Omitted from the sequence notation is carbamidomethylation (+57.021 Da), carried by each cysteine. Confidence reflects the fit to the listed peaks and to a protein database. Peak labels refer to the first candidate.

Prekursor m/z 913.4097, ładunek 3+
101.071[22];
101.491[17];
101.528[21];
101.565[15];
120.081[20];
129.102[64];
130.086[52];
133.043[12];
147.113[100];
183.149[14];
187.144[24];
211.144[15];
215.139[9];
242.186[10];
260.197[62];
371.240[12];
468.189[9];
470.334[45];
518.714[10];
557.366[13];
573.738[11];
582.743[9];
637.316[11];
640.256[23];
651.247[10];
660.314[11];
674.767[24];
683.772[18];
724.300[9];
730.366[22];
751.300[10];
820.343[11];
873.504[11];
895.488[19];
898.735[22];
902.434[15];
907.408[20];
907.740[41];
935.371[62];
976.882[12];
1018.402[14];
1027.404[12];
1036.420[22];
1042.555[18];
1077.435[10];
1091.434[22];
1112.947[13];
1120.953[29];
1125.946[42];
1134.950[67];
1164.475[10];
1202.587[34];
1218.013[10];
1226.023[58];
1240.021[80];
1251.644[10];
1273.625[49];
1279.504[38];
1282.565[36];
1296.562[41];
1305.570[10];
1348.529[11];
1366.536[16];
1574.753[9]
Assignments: none made
Ranking: not identified
Precursor neutral mass: 2737.207 Da

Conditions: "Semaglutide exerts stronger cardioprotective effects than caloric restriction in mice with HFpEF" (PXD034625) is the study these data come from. organism=Mus musculus. Sample details: material: blood plasma. Protease: trypsin. These are HCD spectra.